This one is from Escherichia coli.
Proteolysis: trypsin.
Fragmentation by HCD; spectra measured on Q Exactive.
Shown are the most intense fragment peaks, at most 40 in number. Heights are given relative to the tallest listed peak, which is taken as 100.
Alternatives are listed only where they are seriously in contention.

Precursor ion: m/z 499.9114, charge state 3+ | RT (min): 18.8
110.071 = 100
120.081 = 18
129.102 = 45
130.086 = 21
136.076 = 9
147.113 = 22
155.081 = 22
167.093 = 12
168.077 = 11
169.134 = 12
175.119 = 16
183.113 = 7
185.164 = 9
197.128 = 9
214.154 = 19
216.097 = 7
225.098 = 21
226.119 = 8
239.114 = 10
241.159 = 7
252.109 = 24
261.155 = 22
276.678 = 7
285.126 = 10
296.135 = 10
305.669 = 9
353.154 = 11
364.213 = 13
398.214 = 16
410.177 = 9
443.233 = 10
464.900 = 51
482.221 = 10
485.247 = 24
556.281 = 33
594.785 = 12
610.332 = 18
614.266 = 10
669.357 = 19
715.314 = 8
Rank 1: GGHTFNTNLASHNK
Assignment confidence: 0.99
Modifications: none
Molecular formula: C63H96N22O21
Theoretical neutral mass: 1496.7120 Da
Precursor error: +0.2 ppm
Share of listed intensity explained: 59%
Cleavages seen: 9 of 13
Order not fixed by the main ion series: G1-H3, F5-N6, N8-L9
Assignments: 110.071: imm H | 120.081: imm F | 129.102: y1-H2O | 130.086: y1-NH3 | 147.113: y1 | 168.077: b4-H2O++ | 216.097: internal NT | 225.098: internal SH | 239.114: internal HT | 252.109: b3 | 261.155: y2 | 296.135: internal GHT | 353.154: b4 | 398.214: y3 | 410.177: internal ASHN | 485.247: y4 | 556.281: y5 | 614.266: b6 | 715.314: b7